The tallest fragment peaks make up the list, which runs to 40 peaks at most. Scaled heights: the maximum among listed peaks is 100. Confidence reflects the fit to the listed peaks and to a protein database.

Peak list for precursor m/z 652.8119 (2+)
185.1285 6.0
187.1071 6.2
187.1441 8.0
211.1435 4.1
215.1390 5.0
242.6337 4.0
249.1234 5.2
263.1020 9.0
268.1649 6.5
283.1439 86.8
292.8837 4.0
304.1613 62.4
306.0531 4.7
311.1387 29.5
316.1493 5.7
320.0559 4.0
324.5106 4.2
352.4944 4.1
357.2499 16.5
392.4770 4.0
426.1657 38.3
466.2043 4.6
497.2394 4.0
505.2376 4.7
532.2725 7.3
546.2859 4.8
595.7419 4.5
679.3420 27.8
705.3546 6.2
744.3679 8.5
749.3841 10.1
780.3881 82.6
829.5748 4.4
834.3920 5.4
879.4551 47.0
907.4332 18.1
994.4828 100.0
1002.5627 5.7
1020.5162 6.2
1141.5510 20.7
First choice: YFDVTFLDER [firm]
Elemental formula: C61H85N13O19; Error: +0.6 ppm; Explained intensity: 76%; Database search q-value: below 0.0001; Protein match: Bacteriochlorophyllide d C-12(1)-methyltransferase (bchR, Q8KCU0); Position in protein: 58-67; Neutral mass: 1303.609 Da; Residues whose order the peaks leave open: L7-D8, E9-R10
What each peak is: y8 at 994.4828, a2 at 283.1439, y6 at 780.3881, y2 at 304.1613, y7 at 879.4551, b3 at 426.1657, b2 at 311.1387, y5 at 679.3420, y9 at 1141.5510, internal FD at 263.1020, y4 at 532.2725, internal DVT at 316.1493, internal TF at 249.1234

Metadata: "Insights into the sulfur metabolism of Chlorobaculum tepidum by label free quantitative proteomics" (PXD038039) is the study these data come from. Taxonomy: Chlorobaculum tepidum TLS. Conditions of this sample: material: whole cell lysate; time: 40 hours post incubation. Proteins were cut into peptides with trypsin. Fragmentation method: HCD.